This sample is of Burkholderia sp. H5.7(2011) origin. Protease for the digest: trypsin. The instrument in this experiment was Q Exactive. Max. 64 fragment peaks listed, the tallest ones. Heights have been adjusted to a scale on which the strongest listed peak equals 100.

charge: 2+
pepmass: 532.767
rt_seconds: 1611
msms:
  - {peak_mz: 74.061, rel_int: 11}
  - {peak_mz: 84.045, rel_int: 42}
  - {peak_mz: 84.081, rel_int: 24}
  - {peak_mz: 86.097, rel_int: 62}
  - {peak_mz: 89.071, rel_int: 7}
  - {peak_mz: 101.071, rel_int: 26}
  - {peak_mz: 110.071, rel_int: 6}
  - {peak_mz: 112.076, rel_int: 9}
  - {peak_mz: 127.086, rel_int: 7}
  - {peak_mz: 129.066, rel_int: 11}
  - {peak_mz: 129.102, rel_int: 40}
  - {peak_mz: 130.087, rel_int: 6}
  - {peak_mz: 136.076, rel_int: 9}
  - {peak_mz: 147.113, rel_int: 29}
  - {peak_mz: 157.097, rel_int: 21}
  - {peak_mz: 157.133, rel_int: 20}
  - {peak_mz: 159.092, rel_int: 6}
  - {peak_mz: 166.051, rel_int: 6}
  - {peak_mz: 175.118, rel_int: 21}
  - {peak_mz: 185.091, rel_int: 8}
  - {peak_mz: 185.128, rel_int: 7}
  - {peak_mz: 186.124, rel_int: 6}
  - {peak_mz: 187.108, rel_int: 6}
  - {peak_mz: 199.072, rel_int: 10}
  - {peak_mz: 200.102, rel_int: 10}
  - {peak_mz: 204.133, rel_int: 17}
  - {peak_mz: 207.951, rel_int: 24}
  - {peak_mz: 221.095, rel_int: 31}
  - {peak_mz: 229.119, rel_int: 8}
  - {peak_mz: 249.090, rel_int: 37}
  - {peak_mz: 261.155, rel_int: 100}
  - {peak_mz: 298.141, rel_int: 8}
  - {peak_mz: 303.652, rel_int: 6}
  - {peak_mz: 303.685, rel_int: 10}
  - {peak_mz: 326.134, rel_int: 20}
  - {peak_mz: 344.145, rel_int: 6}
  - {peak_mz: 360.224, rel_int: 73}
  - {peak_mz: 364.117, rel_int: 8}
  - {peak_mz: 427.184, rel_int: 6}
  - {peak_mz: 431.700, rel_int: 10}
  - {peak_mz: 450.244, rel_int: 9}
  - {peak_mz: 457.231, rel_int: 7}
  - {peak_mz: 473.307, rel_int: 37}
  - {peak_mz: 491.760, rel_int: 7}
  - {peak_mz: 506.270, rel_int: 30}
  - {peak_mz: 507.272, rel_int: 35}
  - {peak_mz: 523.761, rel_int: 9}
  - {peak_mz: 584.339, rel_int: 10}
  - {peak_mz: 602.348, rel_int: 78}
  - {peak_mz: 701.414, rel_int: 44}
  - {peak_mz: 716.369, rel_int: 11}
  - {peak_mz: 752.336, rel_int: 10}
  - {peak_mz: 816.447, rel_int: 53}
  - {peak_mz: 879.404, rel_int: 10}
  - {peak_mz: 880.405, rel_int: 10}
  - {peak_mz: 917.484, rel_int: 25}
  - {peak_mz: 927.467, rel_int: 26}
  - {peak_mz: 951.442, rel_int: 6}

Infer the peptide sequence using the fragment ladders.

With m/z 532.767 and charge 2+, the precursor has a neutral mass of 1063.519 Da.

y ladder, starting at 19.018 for water plus a proton, read from the C-terminus:
y1 147.113: +128.095 = K
y2 204.133: +57.020 = G
y3 261.155: +57.022 = G
y4 360.224: +99.069 = V
y5 473.307: +113.083 = L/I
y6 602.348: +129.041 = E
y7 701.414: +99.066 = V
y8 816.447: +115.033 = D
y9 917.484: +101.037 = T
Gap from the last y ion to MH+: 147.04 = M(+15.99)

Here is the b series, read from the N-terminus and starting from a proton (1.007):
b2 249.090: +248.083 = a gap, perhaps M(+15.99) + T
b3 364.117: +115.027 = D

The matching sequence is M[Oxidation]TDVEIVGGK, which has a calculated mass of 1063.522 Da. Telling L from I takes more than these masses.

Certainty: very strong
Labelled peaks:
* 261.16 = y3
* 602.35 = y6
* 360.22 = y4
* 86.10 = Imm-L/I
* 816.45 = y8
* 701.41 = y7
* 84.05 = Imm-E-H2O
* 129.10 = y1-H2O
* 249.09 = b2
* 473.31 = y5
* 221.10 = a2
* 147.11 = y1
* 917.48 = y9
* 84.08 = Imm-K-NH3
* 157.10 = internal-VG
* 326.13 = internal-DVE-H2O
* 204.13 = y2
* 74.06 = Imm-T
* 584.34 = y6-H2O
* 450.24 = y9-H2O++
* 523.76 = precursor-H2O++
* 364.12 = b3
* 229.12 = internal-VE
* 185.09 = b2-CH4SO
* 457.23 = internal-DVEI
* 344.15 = internal-DVE
* 187.11 = y2-NH3
* 130.09 = y1-NH3
* 186.12 = y2-H2O